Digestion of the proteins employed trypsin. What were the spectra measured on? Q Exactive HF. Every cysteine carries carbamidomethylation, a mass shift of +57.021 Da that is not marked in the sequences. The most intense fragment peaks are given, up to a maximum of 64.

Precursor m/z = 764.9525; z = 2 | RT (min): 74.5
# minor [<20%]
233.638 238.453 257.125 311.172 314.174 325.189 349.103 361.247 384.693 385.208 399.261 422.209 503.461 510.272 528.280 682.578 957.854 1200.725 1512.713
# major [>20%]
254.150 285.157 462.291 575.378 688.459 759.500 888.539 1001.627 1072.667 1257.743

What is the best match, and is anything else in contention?
ATVGQALEAIITTIK
ID confidence: very high

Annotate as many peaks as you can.
361.25 → y3 +TIK
462.29 → y4 +T
575.38 → y5 +I
688.46 → y6 +I
759.50 → y7 +A
888.54 → y8 +E
1001.63 → y9 +L
1072.67 → y10 +A
1200.73 → y11 +Q
1257.74 → y12 +G
528.28 → b6
254.15 → b3-H2O
311.17 → b4-H2O
510.27 → b6-H2O
257.13 → internal GQA
285.16 → internal VGQ
314.17 → internal ALE
385.21 → internal ALEA
399.26 → internal AIIT

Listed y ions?
y3, y4, y5, y6, y7, y8, y9, y10, y11 and y12.

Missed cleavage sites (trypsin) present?
No missed cleavages.

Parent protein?
Apolipophorin (Q68YP1), residues 777 to 791; the same sequence is also encoded elsewhere (other genes: 1).